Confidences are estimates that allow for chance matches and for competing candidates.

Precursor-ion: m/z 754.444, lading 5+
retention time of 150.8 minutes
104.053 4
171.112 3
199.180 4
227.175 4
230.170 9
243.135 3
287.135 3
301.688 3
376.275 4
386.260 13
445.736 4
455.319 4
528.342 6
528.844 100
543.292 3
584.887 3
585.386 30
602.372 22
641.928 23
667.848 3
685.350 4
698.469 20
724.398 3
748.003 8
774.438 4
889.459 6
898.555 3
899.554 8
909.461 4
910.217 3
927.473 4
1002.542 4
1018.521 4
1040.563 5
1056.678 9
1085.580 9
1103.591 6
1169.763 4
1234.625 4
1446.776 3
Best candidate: VAEGTQVLELPFK[TMT6plex]GDDITMVLILPK[TMT6plex]PEK[TMT6plex] (confidence 90%)
Modifications: a TMT 6/10/11-plex tag on K13, a TMT 6/10/11-plex tag on K25 and a TMT 6/10/11-plex tag on K28 | Chemical formula: C165[13C]12H294N35[15N]3O48S | Calculated mass: 3767.1767 Da | Share of listed intensity explained: 79% | Backbone bonds with an ion: 11 of 27 | Taxon: Felis catus | Neutral mass: 3767.184 Da | Order not fixed by the main ion series: V1-A2, E3-V7, L8-E9, P11-M19, P24-K25, P26-E27
Fragment annotation: {"104.053": "immonium M", "171.112": "b2+", "199.180": "internal LI-CO", "227.175": "internal LI", "230.170": "intact tag", "243.135": "internal LE", "287.135": "internal GTQ", "301.688": "y3++", "376.275": "y1+", "455.319": "internal PK[TMT6plex]", "528.844": "y5++", "585.386": "y6++", "602.372": "y3+", "641.928": "y7++", "685.350": "b7+", "698.469": "y8++", "748.003": "y9++", "774.438": "internal PFK[TMT6plex]GD", "889.459": "internal PFK[TMT6plex]GDD", "909.461": "b9-H2O+", "910.217": "y18+++", "927.473": "b9+", "1040.563": "b10+", "1056.678": "y5+", "1169.763": "y6+"}

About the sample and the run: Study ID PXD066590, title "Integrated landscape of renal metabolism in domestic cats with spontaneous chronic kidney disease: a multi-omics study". Source organism: Felis catus. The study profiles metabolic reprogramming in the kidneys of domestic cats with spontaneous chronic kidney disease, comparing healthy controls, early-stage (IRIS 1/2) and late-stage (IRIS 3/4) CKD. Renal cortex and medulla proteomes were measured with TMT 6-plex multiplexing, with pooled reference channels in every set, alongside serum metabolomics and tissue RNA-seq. Experimental condition: material: kidney medulla. The peptides come from proteins digested with trypsin. Instrument for these spectra: Orbitrap Fusion Lumos.